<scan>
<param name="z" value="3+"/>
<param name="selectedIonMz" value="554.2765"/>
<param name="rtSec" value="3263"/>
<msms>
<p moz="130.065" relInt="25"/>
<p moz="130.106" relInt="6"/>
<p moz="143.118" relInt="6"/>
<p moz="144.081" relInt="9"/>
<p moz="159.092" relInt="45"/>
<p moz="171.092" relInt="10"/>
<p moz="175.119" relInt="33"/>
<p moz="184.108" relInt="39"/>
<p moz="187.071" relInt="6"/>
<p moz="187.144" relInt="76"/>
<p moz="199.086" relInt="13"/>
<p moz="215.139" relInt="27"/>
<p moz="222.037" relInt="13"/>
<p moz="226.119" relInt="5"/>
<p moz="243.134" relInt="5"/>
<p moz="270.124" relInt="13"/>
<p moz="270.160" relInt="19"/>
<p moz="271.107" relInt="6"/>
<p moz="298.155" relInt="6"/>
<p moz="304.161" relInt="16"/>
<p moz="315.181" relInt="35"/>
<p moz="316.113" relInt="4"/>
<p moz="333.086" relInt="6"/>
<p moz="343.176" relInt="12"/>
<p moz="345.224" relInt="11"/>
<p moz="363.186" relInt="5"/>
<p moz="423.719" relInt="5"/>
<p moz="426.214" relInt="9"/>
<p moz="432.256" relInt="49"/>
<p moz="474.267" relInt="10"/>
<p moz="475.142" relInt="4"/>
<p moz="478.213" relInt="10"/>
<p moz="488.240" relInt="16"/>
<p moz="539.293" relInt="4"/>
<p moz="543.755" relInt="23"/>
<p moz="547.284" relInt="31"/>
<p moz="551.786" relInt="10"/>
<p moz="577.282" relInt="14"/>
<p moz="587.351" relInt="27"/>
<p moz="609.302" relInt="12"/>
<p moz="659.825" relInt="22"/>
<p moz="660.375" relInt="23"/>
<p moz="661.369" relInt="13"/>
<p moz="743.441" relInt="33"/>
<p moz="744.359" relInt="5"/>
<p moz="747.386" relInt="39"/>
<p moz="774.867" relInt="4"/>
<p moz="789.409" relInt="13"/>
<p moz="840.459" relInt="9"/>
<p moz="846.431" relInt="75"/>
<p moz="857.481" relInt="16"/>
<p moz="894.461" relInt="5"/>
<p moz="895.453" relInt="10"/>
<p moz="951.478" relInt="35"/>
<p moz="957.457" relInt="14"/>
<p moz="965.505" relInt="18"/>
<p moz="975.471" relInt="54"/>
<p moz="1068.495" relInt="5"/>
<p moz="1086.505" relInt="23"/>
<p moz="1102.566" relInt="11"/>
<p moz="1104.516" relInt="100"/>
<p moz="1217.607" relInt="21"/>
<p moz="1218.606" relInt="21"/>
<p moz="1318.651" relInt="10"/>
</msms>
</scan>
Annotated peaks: 1104.52 is y9 | 187.14 is internal TI-CO | 846.43 is y7 | 975.47 is y8 | 432.26 is y3 | 159.09 is imm. W | 315.18 is a2 | 175.12 is y1 | 547.28 is y4 | 215.14 is internal TI | 543.76 is y9-H2O++ | 1086.51 is y9-H2O | 659.83 is y11++ | 1218.61 is y10 13C | 1217.61 is y10 | 488.24 is y8++ | 304.16 is y2 | 957.46 is y8-H2O | 789.41 is y6 | 343.18 is b2 | 609.30 is y10++ | 1318.65 is y11 | 426.21 is b3-H2O | 187.07 is internal EG | 243.13 is internal IE | 744.36 is y12-NH3++ | 423.72 is y7++ | 539.29 is b4-H2O | 316.11 is internal EEG
Putative peptide: (cam)-VWTIEEGELDKER [leaning]
Neutral mass: 1659.808 Da

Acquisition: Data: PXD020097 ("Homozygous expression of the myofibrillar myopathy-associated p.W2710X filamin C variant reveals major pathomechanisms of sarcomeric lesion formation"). Taxon: Mus musculus. Sample conditions: material: soleus muscle fiber sarcoplasm, laser-microdissected; extract: tryptic digest. Enzymatic digestion was performed using trypsin. Source instrument: Q Exactive.